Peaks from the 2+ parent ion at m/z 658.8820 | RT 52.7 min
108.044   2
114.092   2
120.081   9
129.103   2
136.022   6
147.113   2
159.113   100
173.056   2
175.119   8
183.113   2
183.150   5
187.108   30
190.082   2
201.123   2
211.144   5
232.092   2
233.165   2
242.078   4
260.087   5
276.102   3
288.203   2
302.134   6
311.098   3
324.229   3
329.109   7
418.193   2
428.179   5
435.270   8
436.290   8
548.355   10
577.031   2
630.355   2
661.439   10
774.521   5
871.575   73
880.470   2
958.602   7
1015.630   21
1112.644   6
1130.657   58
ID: SVDGSPLLLFLR
How sure: secure, 99%
Molecular formula: C61H101N15O17 | Precursor mass error: -0.4 ppm | Share of listed intensity explained: 90% | Bonds covered: 10 of 11 | Taxon: Homo sapiens | Neutral mass: 1315.749 Da | Residues whose order the peaks leave open: S1-V2
Interpreted peaks: 175.119 (y1 +R); 288.203 (y2 +L); 435.270 (y3 +F); 548.355 (y4 +L); 661.439 (y5 +L); 774.521 (y6 +L); 871.575 (y7 +P); 436.290 (y7++); 958.602 (y8 +S); 1015.630 (y9 +G); 1130.657 (y10 +D); 187.108 (b2 +SV); 302.134 (b3 +D); 1112.644 (y10-H2O); 428.179 (b5-H2O); 159.113 (a2); 173.056 (internal-DG); 183.150 (internal-PL-CO); 211.144 (internal-PL); 242.078 (internal-DGS-H2O); 260.087 (internal-DGS); 324.229 (internal-PLL); 120.081 (immonium F)

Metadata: The sample comes from Homo sapiens. MS/MS fragmentation: HCD.